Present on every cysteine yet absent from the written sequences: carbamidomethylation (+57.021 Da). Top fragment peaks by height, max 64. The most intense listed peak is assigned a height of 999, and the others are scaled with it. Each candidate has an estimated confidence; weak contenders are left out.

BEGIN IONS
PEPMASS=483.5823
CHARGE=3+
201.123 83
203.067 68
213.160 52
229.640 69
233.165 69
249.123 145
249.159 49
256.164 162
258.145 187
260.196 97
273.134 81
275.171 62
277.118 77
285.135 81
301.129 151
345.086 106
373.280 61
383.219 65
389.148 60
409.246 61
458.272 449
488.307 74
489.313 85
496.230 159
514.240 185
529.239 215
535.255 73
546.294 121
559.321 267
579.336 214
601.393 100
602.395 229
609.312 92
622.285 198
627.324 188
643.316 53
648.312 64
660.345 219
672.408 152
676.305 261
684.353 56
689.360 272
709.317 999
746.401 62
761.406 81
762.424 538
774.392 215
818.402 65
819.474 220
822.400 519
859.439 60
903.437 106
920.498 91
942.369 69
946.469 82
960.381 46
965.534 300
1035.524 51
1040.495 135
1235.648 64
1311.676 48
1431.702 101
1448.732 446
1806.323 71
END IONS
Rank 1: HYLDFINHYVK [99%]
Mods: none
Formula: C70H97N17O17
Calculated mass: 1447.7248 Da
Mass error: +0.2 ppm
Matched intensity: 20%
Bond coverage: 8 of 10
Protein: Dynein heavy chain, cytoplasmic (NEMVEDRAFT_v1g241316, A7RXA1)
Protein positions: 3175-3185
Taxon: Nematostella vectensis
Observed mass: 1447.725 Da
Labelled peaks:
273.134,a2
301.129,b2
409.246,y3
529.239,b4
643.316,y5-NH3
648.312,a5
660.345,y5
676.305,b5
903.437,b7
920.498,y7
1035.524,y8
1040.495,b8
1311.676,y10
1448.732,prec

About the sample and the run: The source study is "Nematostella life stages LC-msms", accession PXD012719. The specimen is from Nematostella vectensis. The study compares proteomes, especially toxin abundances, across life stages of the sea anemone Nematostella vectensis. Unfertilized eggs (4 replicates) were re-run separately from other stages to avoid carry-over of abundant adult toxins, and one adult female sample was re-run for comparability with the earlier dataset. The sample was digested using trypsin. Source instrument: Q Exactive. These are deconvoluted peaks, so an ion of higher charge, the precursor included, can appear at its 1+ m/z.